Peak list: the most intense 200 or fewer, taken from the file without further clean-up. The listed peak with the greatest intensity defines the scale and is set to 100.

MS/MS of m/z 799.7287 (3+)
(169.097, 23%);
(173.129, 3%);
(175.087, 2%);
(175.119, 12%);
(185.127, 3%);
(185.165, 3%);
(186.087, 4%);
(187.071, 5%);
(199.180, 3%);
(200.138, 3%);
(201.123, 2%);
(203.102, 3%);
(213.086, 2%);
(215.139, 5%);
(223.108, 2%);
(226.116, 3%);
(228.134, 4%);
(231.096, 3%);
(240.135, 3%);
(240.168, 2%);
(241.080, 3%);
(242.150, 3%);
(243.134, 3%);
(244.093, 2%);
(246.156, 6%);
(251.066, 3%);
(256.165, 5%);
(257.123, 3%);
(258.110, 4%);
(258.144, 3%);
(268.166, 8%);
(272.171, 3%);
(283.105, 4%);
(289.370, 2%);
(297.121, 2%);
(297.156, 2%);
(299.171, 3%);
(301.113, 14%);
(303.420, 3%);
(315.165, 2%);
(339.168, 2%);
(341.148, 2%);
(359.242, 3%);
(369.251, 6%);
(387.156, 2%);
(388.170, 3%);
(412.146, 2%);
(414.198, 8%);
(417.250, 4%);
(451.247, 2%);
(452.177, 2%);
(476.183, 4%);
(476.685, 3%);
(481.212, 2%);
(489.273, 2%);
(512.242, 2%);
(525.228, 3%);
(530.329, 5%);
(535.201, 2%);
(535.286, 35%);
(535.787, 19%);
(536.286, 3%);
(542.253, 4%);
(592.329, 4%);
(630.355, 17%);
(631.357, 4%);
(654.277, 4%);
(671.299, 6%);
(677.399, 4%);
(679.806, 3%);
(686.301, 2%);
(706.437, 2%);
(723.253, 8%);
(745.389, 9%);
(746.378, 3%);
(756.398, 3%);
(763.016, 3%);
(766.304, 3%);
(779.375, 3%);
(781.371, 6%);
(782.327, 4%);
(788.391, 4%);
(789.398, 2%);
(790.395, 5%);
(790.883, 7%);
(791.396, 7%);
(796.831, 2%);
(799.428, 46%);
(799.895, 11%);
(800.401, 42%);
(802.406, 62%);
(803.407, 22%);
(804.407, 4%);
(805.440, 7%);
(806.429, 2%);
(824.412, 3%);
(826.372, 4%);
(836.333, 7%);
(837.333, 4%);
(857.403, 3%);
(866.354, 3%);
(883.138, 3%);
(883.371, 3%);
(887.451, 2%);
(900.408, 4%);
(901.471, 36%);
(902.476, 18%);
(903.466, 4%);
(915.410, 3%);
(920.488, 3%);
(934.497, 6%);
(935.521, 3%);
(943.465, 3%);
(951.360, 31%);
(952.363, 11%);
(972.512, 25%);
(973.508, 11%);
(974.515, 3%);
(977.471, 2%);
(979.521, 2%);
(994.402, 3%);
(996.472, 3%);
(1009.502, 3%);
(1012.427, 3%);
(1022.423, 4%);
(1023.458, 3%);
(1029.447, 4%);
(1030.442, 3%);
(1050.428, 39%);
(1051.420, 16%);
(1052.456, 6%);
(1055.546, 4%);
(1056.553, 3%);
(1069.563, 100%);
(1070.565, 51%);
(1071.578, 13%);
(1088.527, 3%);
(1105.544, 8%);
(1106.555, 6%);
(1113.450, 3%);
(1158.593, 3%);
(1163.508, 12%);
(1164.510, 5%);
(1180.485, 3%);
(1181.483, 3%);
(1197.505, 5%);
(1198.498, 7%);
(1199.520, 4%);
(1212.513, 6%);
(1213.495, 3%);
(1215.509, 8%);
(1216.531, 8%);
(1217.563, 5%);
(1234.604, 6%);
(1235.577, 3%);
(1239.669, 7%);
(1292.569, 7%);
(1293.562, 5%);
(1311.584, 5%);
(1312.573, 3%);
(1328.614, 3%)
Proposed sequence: DANLQEQTEEGLPAVGDE(+14.02)QLAR - very likely
Calculated mass: 2396.1456 Da
Bonds covered: 18 of 21
Residues the ladder does not order: D1-A2, Q7-T8, E18-Q19
Fragment assignments: 169.097 [int. PA]; 175.119 [y1]; 185.127 [int. LA]; 186.087 [int. AN]; 187.071 [b2]; 200.138 [int. NL-CO]; 203.102 [int. TE-CO]; 213.086 [int. TE-H2O]; 228.134 [int. NL]; 231.096 [int. TE]; 242.150 [int. LQ]; 246.156 [y2]; 258.110 [int. QE]; 268.166 [int. GLP]; 283.105 [b3-H2O]; 299.171 [int. ANL]; 301.113 [b3]; 359.242 [y3]; 414.198 [b4]; 525.228 [b5-NH3]; 535.286 [y10(2+)]; 535.787 [y10(2+) isotope]; 536.286 [y10(2+) 2nd isotope]; 542.253 [b5]; 630.355 [y5]; 631.357 [y5 isotope]; 654.277 [b6-NH3]; 671.299 [b6]; 745.389 [y6]; 782.327 [b7-NH3]; 791.396 [y15-NH3(2+)]; 802.406 [y7]; 803.407 [y7 isotope]; 804.407 [y7 2nd isotope]; 883.371 [b8-NH3]; 900.408 [b8]; 901.471 [y8]; 902.476 [y8 isotope]; 972.512 [y9]; 973.508 [y9 isotope]; 974.515 [y9 2nd isotope]; 1012.427 [b9-NH3]; 1029.447 [b9]; 1030.442 [b9 isotope]; 1069.563 [y10]; 1070.565 [y10 isotope]; 1197.505 [b11-H2O]; 1198.498 [b11-H2O isotope]; 1215.509 [b11]; 1239.669 [y12]

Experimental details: Enzyme: trypsin. These are HCD spectra acquired on Orbitrap Fusion.